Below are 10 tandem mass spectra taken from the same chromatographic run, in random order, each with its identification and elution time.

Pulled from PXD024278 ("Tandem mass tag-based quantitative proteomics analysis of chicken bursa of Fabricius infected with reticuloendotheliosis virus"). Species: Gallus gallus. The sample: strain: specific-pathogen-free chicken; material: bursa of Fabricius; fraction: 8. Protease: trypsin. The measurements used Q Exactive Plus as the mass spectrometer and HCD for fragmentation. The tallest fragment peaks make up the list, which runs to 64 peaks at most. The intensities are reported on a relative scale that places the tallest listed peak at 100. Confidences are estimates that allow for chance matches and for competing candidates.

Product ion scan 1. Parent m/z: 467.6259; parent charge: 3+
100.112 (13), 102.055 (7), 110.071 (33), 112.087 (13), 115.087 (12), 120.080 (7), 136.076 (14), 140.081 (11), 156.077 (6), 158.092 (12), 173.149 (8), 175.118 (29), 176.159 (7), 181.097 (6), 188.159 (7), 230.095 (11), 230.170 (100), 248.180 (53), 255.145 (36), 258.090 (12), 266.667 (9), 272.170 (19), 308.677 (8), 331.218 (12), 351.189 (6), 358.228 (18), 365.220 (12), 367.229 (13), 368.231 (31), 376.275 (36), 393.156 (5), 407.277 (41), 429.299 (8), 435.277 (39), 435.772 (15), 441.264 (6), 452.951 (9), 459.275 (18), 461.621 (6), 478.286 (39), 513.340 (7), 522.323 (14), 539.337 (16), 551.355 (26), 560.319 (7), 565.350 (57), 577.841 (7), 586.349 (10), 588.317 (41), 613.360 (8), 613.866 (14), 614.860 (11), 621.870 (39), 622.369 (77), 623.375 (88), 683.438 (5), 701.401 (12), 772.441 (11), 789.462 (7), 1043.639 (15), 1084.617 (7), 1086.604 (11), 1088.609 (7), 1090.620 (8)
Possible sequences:
1. [TMT6plex]-QTELAK[TMT6plex]PR, probability 0.99
Interpreted peaks: 175.118 (y1 +R) | 272.170 (y2 +P) | 407.277 (y5²⁺ +LAK[TMT6plex]) | 1043.639 (y7 +TE) | 522.323 (y7²⁺) | 358.228 (b1 +[TMT6plex]-Q) | 459.275 (b2 +T) | 588.317 (b3 +E) | 701.401 (b4 +L) | 772.441 (b5 +A) | 565.350 (b6²⁺ +K[TMT6plex]) | 158.092 (y1-NH3) | 255.145 (y2-NH3) | 683.438 (y4-NH3) | 441.264 (b2-H2O) | 560.319 (a3) | 461.621 (parent-H2O³⁺) | 102.055 (imm E) | 112.087 (imm R-NH3) | 230.170 (intact tag)
Recorded at 12.3 min

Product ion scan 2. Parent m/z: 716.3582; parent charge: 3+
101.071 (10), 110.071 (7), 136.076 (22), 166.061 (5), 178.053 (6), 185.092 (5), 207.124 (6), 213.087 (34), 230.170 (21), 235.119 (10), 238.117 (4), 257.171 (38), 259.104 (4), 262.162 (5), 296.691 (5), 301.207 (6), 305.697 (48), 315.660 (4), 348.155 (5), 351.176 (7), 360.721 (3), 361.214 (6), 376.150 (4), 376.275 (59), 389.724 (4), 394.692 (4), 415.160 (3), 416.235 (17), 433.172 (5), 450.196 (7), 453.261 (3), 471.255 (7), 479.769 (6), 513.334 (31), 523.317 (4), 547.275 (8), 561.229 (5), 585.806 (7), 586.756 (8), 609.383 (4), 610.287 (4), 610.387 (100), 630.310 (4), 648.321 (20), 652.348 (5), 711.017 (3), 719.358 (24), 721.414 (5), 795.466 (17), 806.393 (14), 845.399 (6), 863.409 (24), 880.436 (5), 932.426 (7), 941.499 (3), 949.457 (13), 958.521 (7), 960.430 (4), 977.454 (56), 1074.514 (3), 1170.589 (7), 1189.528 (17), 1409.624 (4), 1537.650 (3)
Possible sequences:
1. [TMT6plex]-ADMTASGNPDYGQPHK[TMT6plex], probability 0.99
Interpreted peaks: 376.275 (y1 +K[TMT6plex]) | 513.334 (y2 +H) | 257.171 (y2²⁺) | 610.387 (y3 +P) | 305.697 (y3²⁺) | 795.466 (y5 +GQ) | 958.521 (y6 +Y) | 479.769 (y6²⁺) | 585.806 (y8²⁺ +PD) | 301.207 (b1 +[TMT6plex]-A) | 416.235 (b2 +D) | 547.275 (b3 +M) | 648.321 (b4 +T) | 719.358 (b5 +A) | 806.393 (b6 +S) | 863.409 (b7 +G) | 977.454 (b8 +N) | 1074.514 (b9 +P) | 1189.528 (b10 +D) | 1409.624 (b12 +YG) | 721.414 (y4-NH3) | 361.214 (y4-NH3²⁺) | 389.724 (y5-NH3²⁺) | 941.499 (y6-NH3) | 471.255 (y6-NH3²⁺) | 630.310 (b4-H2O) | 845.399 (b7-H2O) | 960.430 (b8-NH3) | 949.457 (a8) | 185.092 (internal-PD-CO) | 207.124 (internal-PH-CO) | 213.087 (internal-PD) | 235.119 (internal-PH) | 259.104 (internal-SGN) | 376.150 (internal-PDY) | 433.172 (internal-PDYG) | 561.229 (internal-PDYGQ) | 101.071 (imm Q) | 110.071 (imm H) | 136.076 (imm Y) | 230.170 (intact tag)
Recorded at 13.9 min

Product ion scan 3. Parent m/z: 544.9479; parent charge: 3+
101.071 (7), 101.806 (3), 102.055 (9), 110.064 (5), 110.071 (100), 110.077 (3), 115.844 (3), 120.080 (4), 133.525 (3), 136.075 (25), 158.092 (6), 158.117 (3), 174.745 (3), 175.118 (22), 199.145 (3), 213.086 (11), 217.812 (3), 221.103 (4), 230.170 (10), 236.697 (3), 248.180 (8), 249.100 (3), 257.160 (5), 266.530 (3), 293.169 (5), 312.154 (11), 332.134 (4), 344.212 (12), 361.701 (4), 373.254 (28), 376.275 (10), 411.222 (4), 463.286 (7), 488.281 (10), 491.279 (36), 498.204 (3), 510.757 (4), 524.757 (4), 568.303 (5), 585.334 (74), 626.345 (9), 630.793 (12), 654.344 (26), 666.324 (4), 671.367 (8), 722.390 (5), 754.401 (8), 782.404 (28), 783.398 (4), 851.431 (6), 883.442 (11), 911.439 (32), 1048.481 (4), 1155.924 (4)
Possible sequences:
1. [TMT6plex]-NFYQEHPDVVR, probability 0.99
Interpreted peaks: 175.118 (y1 +R) | 373.254 (y3 +VV) | 488.281 (y4 +D) | 585.334 (y5 +P) | 293.169 (y5²⁺) | 722.390 (y6 +H) | 361.701 (y6²⁺) | 851.431 (y7 +E) | 344.212 (b1 +[TMT6plex]-N) | 491.279 (b2 +F) | 654.344 (b3 +Y) | 782.404 (b4 +Q) | 911.439 (b5 +E) | 524.757 (b6²⁺ +H) | 630.793 (b8²⁺ +PD) | 158.092 (y1-NH3) | 257.160 (y2-NH3) | 568.303 (y5-NH3) | 463.286 (a2) | 626.345 (a3) | 754.401 (a4) | 883.442 (a5) | 199.145 (internal-VV) | 213.086 (internal-PD) | 312.154 (internal-PDV) | 411.222 (internal-PDVV) | 101.071 (imm Q) | 102.055 (imm E) | 110.071 (imm H) | 120.080 (imm F) | 136.075 (imm Y) | 230.170 (intact tag)
Recorded at 15.5 min

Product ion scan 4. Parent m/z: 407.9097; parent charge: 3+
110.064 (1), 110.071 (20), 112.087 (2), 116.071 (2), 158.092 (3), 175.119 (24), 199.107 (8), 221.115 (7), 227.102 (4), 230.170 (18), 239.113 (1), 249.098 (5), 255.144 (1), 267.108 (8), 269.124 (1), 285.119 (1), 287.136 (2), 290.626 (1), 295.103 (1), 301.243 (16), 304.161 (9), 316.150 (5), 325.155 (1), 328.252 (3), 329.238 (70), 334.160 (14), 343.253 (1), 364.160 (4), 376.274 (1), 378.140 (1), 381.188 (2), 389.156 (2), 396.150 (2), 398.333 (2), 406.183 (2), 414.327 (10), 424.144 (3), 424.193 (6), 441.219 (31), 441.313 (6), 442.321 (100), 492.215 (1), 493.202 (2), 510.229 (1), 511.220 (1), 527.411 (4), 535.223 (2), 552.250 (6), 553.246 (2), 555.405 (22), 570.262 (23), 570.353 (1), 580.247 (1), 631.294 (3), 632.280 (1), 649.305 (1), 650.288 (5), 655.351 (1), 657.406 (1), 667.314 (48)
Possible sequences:
1. [TMT6plex]-VLIPEHER, probability 0.99
Interpreted peaks: 175.119 (y1 +R) | 304.161 (y2 +E) | 441.219 (y3 +H) | 221.115 (y3²⁺) | 570.262 (y4 +E) | 667.314 (y5 +P) | 334.160 (y5²⁺) | 329.238 (b1 +[TMT6plex]-V) | 442.321 (b2 +L) | 555.405 (b3 +I) | 158.092 (y1-NH3) | 287.136 (y2-NH3) | 424.193 (y3-NH3) | 552.250 (y4-H2O) | 649.305 (y5-H2O) | 650.288 (y5-NH3) | 325.155 (y5-H2O²⁺) | 301.243 (a1) | 414.327 (a2) | 527.411 (a3) | 199.107 (internal-PE-CO) | 227.102 (internal-PE) | 239.113 (internal-EH-CO) | 249.098 (internal-EH-H2O) | 267.108 (internal-EH) | 364.160 (internal-PEH) | 378.140 (internal-EHE-H2O) | 396.150 (internal-EHE) | 493.202 (internal-PEHE) | 110.071 (imm H) | 112.087 (imm R-NH3) | 230.170 (intact tag)
Recorded at 15.3 min

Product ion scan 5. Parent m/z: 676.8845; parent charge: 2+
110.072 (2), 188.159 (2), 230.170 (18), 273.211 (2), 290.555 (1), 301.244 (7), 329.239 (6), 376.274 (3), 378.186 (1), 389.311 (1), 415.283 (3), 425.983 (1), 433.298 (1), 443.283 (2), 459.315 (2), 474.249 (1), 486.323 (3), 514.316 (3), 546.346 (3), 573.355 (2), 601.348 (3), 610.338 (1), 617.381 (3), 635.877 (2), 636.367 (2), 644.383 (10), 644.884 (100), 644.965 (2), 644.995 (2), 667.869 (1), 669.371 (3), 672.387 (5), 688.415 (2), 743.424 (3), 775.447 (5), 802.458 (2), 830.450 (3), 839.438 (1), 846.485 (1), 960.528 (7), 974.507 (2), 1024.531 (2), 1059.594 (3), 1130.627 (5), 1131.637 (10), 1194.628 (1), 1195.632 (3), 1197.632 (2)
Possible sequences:
1. [TMT6plex]-VNASAASM[Oxidation]K[TMT6plex], probability 0.99
Interpreted peaks: 376.274 (y1 +K[TMT6plex]) | 610.338 (y3 +SM[Oxidation]) | 839.438 (y6 +SAA) | 1024.531 (y8 +NA) | 329.239 (b1 +[TMT6plex]-V) | 443.283 (b2 +N) | 514.316 (b3 +A) | 601.348 (b4 +S) | 672.387 (b5 +A) | 743.424 (b6 +A) | 830.450 (b7 +S) | 546.346 (y3-CH4SO) | 617.381 (y4-CH4SO) | 688.415 (y5-CH4SO) | 775.447 (y6-CH4SO) | 846.485 (y7-CH4SO) | 960.528 (y8-CH4SO) | 301.244 (a1) | 415.283 (a2) | 486.323 (a3) | 573.355 (a4) | 802.458 (a7) | 644.884 (parent-CH4SO²⁺) | 667.869 (parent-H2O²⁺) | 230.170 (intact tag)
Recorded at 12.2 min

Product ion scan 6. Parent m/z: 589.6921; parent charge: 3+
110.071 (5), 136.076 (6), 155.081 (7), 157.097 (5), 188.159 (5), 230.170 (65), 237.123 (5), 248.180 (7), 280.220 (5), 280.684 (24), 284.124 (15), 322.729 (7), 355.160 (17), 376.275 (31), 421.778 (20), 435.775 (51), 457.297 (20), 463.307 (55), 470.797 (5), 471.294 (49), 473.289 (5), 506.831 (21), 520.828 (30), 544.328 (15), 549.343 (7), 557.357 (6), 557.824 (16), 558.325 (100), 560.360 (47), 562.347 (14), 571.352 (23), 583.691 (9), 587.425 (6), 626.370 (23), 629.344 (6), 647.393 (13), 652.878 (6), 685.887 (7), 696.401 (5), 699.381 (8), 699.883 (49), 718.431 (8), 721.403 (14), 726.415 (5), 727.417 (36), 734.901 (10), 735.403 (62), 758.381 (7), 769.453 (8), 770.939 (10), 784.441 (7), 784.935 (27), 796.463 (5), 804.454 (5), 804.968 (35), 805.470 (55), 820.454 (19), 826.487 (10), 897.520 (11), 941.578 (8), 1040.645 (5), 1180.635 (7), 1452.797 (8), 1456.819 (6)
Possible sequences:
1. [TMT6plex]-K[TMT6plex]GPEAVTYSK[TMT6plex], probability 0.99
Interpreted peaks: 376.275 (y1 +K[TMT6plex]) | 463.307 (y2 +S) | 626.370 (y3 +Y) | 727.417 (y4 +T) | 826.487 (y5 +V) | 897.520 (y6 +A) | 1180.635 (y9 +GPE) | 587.425 (b1 +[TMT6plex]-K[TMT6plex]) | 322.729 (b2²⁺ +G) | 435.775 (b4²⁺ +PE) | 941.578 (b5 +A) | 471.294 (b5²⁺) | 1040.645 (b6 +V) | 520.828 (b6²⁺) | 571.352 (b7²⁺ +T) | 652.878 (b8²⁺ +Y) | 696.401 (b9²⁺ +S) | 562.347 (b7-H2O²⁺) | 583.691 (parent-H2O³⁺) | 284.124 (internal-GPE) | 355.160 (internal-GPEA) | 136.076 (imm Y) | 230.170 (intact tag)
Another precursor seems to contribute: [TMT6plex]-GEAAAEK[TMT6plex]PGEAVAASPSK[TMT6plex] (4+, m/z 590.09): 560.360 (y3) | 629.344 (b5) | 647.393 (y4) | 718.431 (y5) | 758.381 (b6)
Recorded at 15.2 min

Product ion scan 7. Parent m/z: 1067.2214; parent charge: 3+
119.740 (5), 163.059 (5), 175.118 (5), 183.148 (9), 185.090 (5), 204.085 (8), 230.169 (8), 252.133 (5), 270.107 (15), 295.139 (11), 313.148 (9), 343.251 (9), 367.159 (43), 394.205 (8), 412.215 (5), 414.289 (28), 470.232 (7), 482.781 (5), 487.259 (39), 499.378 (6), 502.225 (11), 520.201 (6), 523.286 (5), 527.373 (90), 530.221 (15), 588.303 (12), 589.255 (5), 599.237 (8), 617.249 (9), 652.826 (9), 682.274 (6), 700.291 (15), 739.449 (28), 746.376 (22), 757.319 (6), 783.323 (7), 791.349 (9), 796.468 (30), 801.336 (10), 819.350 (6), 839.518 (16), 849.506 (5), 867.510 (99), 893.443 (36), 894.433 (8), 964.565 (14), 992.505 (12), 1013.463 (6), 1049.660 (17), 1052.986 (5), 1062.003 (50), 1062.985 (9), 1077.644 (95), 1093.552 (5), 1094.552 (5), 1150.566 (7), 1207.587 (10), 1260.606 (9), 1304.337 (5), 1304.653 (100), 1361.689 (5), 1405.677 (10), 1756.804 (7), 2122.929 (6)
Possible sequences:
1. [TMT6plex]-LALPDGAPLPPGDYSTTPGGTVFGTTPGGTR, probability 0.99
Interpreted peaks: 175.118 (y1 +R) | 487.259 (y5) | 588.303 (y6 +T) | 746.376 (y8 +GT) | 893.443 (y9 +F) | 992.505 (y10 +V) | 1093.552 (y11 +T) | 1150.566 (y12 +G) | 1207.587 (y13 +G) | 1304.653 (y14 +P) | 652.826 (y14²⁺) | 1405.677 (y15 +T) | 1013.463 (y21²⁺) | 1062.003 (y22²⁺ +P) | 343.251 (b1 +[TMT6plex]-L) | 414.289 (b2 +A) | 527.373 (b3 +L) | 739.449 (b5 +PD) | 796.468 (b6 +G) | 867.510 (b7 +A) | 964.565 (b8 +P) | 1077.644 (b9 +L) | 470.232 (y5-NH3) | 1052.986 (y22-H2O²⁺) | 849.506 (b7-H2O) | 499.378 (a3) | 839.518 (a7) | 252.133 (internal-PPG) | 270.107 (internal-PDG) | 313.148 (internal-TPGG) | 367.159 (internal-PPGD) | 412.215 (internal-PGGTV) | 520.201 (internal-PGDYS) | 530.221 (internal-PPGDY) | 617.249 (internal-PPGDYS) | 230.169 (intact tag) | 1094.552 (y11 M+1)
Recorded at 31.6 min

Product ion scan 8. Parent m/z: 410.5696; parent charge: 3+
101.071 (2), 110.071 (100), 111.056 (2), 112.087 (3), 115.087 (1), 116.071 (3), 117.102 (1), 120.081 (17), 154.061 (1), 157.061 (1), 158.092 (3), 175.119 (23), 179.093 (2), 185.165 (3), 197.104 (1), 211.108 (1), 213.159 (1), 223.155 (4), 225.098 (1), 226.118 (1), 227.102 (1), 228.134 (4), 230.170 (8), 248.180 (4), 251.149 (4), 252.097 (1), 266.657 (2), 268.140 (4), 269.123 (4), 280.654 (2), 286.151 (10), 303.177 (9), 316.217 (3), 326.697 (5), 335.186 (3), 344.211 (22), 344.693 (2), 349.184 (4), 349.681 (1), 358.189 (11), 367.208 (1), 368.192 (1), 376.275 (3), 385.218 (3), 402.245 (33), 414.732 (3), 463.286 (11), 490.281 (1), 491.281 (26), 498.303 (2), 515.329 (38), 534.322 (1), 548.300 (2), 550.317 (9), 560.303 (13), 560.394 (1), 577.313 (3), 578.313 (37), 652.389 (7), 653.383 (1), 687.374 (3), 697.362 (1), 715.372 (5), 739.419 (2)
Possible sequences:
1. [TMT6plex]-NFSHLVQR, probability 0.99
Interpreted peaks: 175.119 (y1 +R) | 303.177 (y2 +Q) | 402.245 (y3 +V) | 515.329 (y4 +L) | 652.389 (y5 +H) | 326.697 (y5²⁺) | 739.419 (y6 +S) | 344.211 (b1 +[TMT6plex]-N) | 491.281 (b2 +F) | 578.313 (b3 +S) | 715.372 (b4 +H) | 358.189 (b4²⁺) | 414.732 (b5²⁺ +L) | 158.092 (y1-NH3) | 286.151 (y2-NH3) | 385.218 (y3-NH3) | 498.303 (y4-NH3) | 560.303 (b3-H2O) | 697.362 (b4-H2O) | 349.184 (b4-H2O²⁺) | 316.217 (a1) | 463.286 (a2) | 550.317 (a3) | 687.374 (a4) | 185.165 (internal-LV-CO) | 197.104 (internal-SH-CO) | 213.159 (internal-LV) | 223.155 (internal-HL-CO) | 225.098 (internal-SH) | 228.134 (internal-VQ) | 251.149 (internal-HL) | 101.071 (imm Q) | 110.071 (imm H) | 112.087 (imm R-NH3) | 120.081 (imm F) | 230.170 (intact tag)
Recorded at 14.5 min

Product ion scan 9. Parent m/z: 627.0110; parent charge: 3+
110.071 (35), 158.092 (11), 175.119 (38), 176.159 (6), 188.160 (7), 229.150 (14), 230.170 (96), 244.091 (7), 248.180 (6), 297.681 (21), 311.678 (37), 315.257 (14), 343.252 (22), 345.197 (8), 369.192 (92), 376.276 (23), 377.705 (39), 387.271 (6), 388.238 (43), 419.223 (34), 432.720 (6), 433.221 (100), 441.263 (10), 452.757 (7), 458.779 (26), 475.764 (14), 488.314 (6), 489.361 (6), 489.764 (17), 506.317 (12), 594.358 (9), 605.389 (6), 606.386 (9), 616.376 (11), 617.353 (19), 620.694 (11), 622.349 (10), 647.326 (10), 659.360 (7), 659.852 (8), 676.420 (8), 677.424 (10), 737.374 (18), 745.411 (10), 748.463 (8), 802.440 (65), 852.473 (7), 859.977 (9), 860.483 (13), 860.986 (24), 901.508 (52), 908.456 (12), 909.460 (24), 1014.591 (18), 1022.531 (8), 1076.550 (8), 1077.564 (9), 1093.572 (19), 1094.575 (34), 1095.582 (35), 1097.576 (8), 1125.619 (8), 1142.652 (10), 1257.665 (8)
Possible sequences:
1. [TMT6plex]-GTPHDQLVGEQTVIR, probability 0.99
Interpreted peaks: 175.119 (y1 +R) | 387.271 (y3 +VI) | 488.314 (y4 +T) | 616.376 (y5 +Q) | 745.411 (y6 +E) | 802.440 (y7 +G) | 901.508 (y8 +V) | 1014.591 (y9 +L) | 1142.652 (y10 +Q) | 1257.665 (y11 +D) | 388.238 (b2 +[TMT6plex]-GT) | 622.349 (b4 +PH) | 311.678 (b4²⁺) | 737.374 (b5 +D) | 369.192 (b5²⁺) | 433.221 (b6²⁺ +Q) | 489.764 (b7²⁺ +L) | 158.092 (y1-NH3) | 1125.619 (y10-NH3) | 594.358 (a4) | 244.091 (internal-DQ) | 110.071 (imm H) | 230.170 (intact tag)
Recorded at 16.1 min

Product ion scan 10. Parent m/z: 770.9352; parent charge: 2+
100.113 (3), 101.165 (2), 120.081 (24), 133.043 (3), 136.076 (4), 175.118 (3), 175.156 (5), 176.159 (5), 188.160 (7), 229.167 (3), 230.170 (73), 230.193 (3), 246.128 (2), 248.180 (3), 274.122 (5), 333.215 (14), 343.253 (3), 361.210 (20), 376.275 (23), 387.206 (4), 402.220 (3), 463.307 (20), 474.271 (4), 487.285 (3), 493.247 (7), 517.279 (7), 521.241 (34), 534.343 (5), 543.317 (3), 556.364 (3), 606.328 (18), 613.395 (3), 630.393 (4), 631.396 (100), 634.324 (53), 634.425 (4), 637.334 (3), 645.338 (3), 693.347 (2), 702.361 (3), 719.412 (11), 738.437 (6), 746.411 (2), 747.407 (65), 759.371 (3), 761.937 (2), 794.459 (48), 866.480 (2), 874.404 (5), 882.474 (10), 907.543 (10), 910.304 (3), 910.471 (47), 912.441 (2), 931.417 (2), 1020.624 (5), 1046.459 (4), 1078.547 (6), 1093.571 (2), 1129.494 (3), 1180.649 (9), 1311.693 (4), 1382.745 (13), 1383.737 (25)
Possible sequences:
1. [TMT6plex]-MC[Carbamidomethyl]LIYPASK[TMT6plex], probability 0.99
Interpreted peaks: 376.275 (y1 +K[TMT6plex]) | 463.307 (y2 +S) | 534.343 (y3 +A) | 631.396 (y4 +P) | 794.459 (y5 +Y) | 907.543 (y6 +I) | 1020.624 (y7 +L) | 1180.649 (y8 +C[Carbamidomethyl]) | 361.210 (b1 +[TMT6plex]-M) | 521.241 (b2 +C[Carbamidomethyl]) | 634.324 (b3 +L) | 747.407 (b4 +I) | 910.471 (b5 +Y) | 333.215 (a1) | 493.247 (a2) | 606.328 (a3) | 719.412 (a4) | 882.474 (a5) | 246.128 (internal-C[Carbamidomethyl]L-CO) | 274.122 (internal-C[Carbamidomethyl]L) | 387.206 (internal-C[Carbamidomethyl]LI) | 133.043 (imm C(cam)) | 136.076 (imm Y) | 230.170 (intact tag)
Recorded at 26.8 min